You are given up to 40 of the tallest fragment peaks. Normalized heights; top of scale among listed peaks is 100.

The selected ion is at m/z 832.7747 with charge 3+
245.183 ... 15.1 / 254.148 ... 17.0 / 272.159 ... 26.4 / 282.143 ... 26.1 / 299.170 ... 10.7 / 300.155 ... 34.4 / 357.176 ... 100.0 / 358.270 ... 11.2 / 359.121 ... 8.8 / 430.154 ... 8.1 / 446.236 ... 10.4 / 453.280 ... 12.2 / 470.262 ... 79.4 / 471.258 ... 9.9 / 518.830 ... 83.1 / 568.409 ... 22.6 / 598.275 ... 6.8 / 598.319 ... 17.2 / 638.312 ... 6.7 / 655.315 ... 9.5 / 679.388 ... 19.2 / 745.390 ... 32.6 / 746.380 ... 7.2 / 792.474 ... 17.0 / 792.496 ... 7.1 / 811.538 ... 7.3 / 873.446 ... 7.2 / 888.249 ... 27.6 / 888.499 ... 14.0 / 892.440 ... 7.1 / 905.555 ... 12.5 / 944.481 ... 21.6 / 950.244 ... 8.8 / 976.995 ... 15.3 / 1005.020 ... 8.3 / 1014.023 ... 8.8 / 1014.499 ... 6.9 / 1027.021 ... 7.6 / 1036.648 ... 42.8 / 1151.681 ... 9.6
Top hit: [+42.0106]-ASVGLQFQASAGDADPQSRPLLLL (secure)
Mods: acetylation on the N-terminus | Elemental formula: C110H178N30O36 | Mass error: +0.1 ppm | Matched intensity: 75% | Protein match: Probable aminopeptidase NPEPL1 (Npepl1, Q6NSR8) | Residues: 2-25 | Taxon: Mus musculus
Interpreted peaks:
245.18  y(2)
272.16  a(3)
282.14  b(3)-H2O
299.17  GLQ internal
300.16  b(3)
357.18  b(4)
358.27  y(3)
359.12  GDAD internal
470.26  b(5)
518.83  y(9)++
568.41  y(5)
598.32  b(6)
679.39  PQSRPL internal
745.39  b(7)
811.54  y(7)
873.45  b(8)
944.48  b(9)
1005.02  y(19)-H2O++
1014.02  y(19)++
1014.50  b(10)-NH3
1036.65  y(9)
1151.68  y(10)

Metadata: Taxon: Mus musculus. Endogenous peptide extraction from mouse plasma (6 µL equivalent) and organs (400 µg equivalent); timsTOF HT LC-MS with DDA and DIA acquisition; some liver DDA runs compare precursor charge ranges 1-5 and 2-5. Conditions of this sample: material: kidney; extract: endogenous peptide extract. Data were acquired on peptides that had not been treated with a protease. Instrument = timsTOF HT.